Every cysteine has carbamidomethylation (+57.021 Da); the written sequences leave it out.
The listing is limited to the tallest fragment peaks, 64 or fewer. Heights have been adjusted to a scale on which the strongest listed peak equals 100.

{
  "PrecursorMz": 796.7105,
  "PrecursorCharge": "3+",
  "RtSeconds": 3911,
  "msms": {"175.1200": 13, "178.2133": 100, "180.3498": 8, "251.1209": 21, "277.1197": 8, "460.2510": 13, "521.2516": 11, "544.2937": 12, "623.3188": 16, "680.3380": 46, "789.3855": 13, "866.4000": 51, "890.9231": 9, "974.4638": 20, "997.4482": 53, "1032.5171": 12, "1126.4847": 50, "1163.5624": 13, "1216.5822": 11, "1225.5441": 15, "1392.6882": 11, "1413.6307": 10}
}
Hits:
* FMK(+114.04)SKPGAAMVEMADGYAVDR: 90%
* FMKSK(+114.04)PGAAMVEMADGYAVDR: 5%
Same sequence; the site is what is uncertain.
Elemental formula: C102H162N28O32S3; Monoisotopic mass: 2387.1072 Da; Intensity explained: 63%; Source protein: Heterogeneous nuclear ribonucleoprotein L (HNRNPL, P14866); Position in protein: 414-434; Organism: Homo sapiens; Observed mass: 2387.110 Da; Residues whose order the peaks leave open: F1-K3, K5-A9, A14-D15, A18-D20
Fragment annotation (first sequence):
- y1, 175.12
- a2, 251.12
- y4, 460.25
- b3, 521.25
- y5, 623.32
- y6, 680.34
- y8, 866.40
- y17(2+), 890.92
- y9, 997.45
- b9, 1032.52
- y10, 1126.48
- b10, 1163.56
- y11, 1225.54

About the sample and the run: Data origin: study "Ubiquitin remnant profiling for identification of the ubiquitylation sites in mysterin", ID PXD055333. The sample derives from Homo sapiens. Sample conditions: strain: HEK293T; material: cells; genotype: mysterin RING finger mutant (H4014N) overexpression; extract: K-ε-GG ubiquitin remnant peptide enrichment. Digestion protease: trypsin. Acquisition: HCD on Orbitrap Fusion Lumos.